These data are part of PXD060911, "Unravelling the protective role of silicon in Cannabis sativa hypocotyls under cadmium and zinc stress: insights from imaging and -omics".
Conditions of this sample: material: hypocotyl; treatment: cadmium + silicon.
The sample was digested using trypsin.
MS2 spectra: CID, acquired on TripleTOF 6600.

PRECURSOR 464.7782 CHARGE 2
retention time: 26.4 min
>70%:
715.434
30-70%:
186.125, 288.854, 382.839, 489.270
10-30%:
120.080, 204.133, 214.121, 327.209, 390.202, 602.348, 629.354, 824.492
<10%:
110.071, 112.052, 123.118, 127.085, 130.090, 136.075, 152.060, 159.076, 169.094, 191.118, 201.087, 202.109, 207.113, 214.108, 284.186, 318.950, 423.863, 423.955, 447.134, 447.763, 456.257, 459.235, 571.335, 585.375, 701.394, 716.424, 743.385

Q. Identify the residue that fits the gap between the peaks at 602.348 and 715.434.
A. With a residue mass of 113.084, leucine or isoleucine (L/I) matches the gap of 113.086.

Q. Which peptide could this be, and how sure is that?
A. NVLLVGEGK
Estimated probability: 98%

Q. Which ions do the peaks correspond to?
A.
715.434  y7
186.125  a2
489.270  y5
602.348  y6
214.121  b2
390.202  y4
204.133  y2
327.209  b3
130.090  y1-17
456.257  precursor-17(2+)

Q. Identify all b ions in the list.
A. b2 and b3.

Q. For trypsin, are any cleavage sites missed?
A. Count: 0.

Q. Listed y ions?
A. y2, y4, y5, y6 and y7.

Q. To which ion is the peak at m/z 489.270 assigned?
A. m/z 489.270 represents y5, namely the last 5 residues (VGEGK), charge 1+.